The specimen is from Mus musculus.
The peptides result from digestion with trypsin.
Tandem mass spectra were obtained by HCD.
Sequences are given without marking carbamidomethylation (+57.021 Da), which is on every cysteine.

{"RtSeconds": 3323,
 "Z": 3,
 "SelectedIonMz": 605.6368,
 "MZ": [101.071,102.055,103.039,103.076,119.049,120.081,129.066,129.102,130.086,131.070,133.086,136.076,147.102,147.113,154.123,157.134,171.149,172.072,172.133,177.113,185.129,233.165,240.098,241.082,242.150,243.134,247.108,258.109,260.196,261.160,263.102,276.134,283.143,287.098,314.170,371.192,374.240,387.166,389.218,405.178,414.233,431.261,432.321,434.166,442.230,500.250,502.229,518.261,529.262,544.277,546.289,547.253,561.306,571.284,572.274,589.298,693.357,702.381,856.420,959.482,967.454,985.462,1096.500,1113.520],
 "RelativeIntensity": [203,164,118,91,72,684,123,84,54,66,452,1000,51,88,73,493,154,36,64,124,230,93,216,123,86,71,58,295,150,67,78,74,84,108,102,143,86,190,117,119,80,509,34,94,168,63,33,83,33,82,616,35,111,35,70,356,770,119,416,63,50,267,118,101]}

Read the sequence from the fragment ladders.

The precursor m/z of 605.6368 at charge 3+ translates to a neutral mass of 1813.889 Da.

y ladder (C-terminus first), start = water + proton (19.018):
y1 147.113: +128.095 = K
y2 260.196: +113.083 = L/I
y3 374.240: +114.044 = N
y4 431.261: +57.021 = G
y5 546.289: +115.028 = D
y6 693.357: +147.068 = F
y7 856.420: +163.063 = Y
y8 985.462: +129.042 = E
y9 1113.520: +128.058 = Q
From the last y ion up to MH+: 701.38 = a stretch that the mass alone does not identify

b ladder (N-terminus first), start = proton (1.007):
b2 185.129: +184.122 = a gap that could be A + L/I
b3 314.170: +129.041 = E
b4 442.230: +128.060 = Q
b5 589.298: +147.068 = F
b6 702.381: +113.083 = L/I
b8 959.482: +257.101 = a gap that could be A + W, or C(+57.02) + P, or E + Q

Combined: (184.122 Da)EQFLQEYFDGNLK. These steps give only the mass of each gap. I and L are not distinguished.

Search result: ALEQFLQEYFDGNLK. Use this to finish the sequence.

184.122: AL, 184.121 by calculation
The peptide's calculated mass is 1813.889 Da.

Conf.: 0.99
Ion assignments:
- 136.076: immonium Y
- 693.357: y6
- 120.081: immonium F
- 546.289: y5
- 431.261: y4
- 157.134: a2
- 856.420: y7
- 589.298: b5
- 258.109: int EQ
- 985.462: y8
- 185.129: b2
- 240.098: int EQ-H2O
- 101.071: immonium Q
- 387.166: int EQF-H2O
- 442.230: b4
- 102.055: immonium E
- 260.196: y2
- 371.192: int LEQ
- 702.381: b6
- 405.178: int EQF
- 1096.500: y9-NH3
- 389.218: int QFL
- 561.306: a5
- 287.098: int DGN
- 314.170: b3
- 1113.520: y9
- 434.166: int FDGN
- 233.165: int FL-CO
- 147.113: y1
- 374.240: y3
- 242.150: int LQ
- 129.102: y1-H2O
- 518.261: int LEQF
- 414.233: y4-NH3
- 263.102: int FD
- 276.134: int QF
- 243.134: int LE
- 572.274: b5-NH3
- 261.160: int FL
- 959.482: b8
- 130.086: y1-NH3
- 967.454: y8-H2O
- 172.072: int GN
- 571.284: b5-H2O
- 529.262: y5-NH3